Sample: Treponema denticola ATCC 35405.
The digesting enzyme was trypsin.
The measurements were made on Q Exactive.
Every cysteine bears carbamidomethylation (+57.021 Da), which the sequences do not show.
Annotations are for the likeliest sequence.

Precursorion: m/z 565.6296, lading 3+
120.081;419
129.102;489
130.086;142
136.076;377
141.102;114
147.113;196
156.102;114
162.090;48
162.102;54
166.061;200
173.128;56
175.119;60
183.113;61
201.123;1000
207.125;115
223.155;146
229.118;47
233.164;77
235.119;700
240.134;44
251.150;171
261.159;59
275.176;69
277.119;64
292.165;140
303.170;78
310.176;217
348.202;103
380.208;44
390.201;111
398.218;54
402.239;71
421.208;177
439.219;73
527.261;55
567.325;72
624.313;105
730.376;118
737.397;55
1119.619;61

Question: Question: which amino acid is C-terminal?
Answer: K, that is, lysine.

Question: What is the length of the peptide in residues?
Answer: The peptide has 13 residues.

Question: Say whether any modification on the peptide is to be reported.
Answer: No modifications to list.

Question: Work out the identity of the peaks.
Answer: immonium F = 120.081, y1-H2O = 129.102, y1-NH3 = 130.086, immonium Y = 136.076, y1 = 147.113, a2 = 201.123, PH-CO internal = 207.125, HL-CO internal = 223.155, b2 = 229.118, LF-CO internal = 233.164, PH internal = 235.119, HL internal = 251.150, LF internal = 261.159, FE internal = 277.119, y2-H2O = 292.165, y2 = 310.176, IPH internal = 348.202, LFE internal = 390.201, HLF internal = 398.218, y3-H2O = 421.208, y3 = 439.219, HLFE internal = 527.261, PHLFE internal = 624.313, y5 = 730.376, PHLFEI internal = 737.397

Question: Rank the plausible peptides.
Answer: DIPHLFEIYKEYK
Probability: 99%
Alternatives: none in contention

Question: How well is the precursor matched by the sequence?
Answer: -2.7 ppm, based on a calculated m/z of 565.6311.

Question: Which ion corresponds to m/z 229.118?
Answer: The ion observed at m/z 229.118 is b2. It represents the first 2 residues (DI), charge 1+.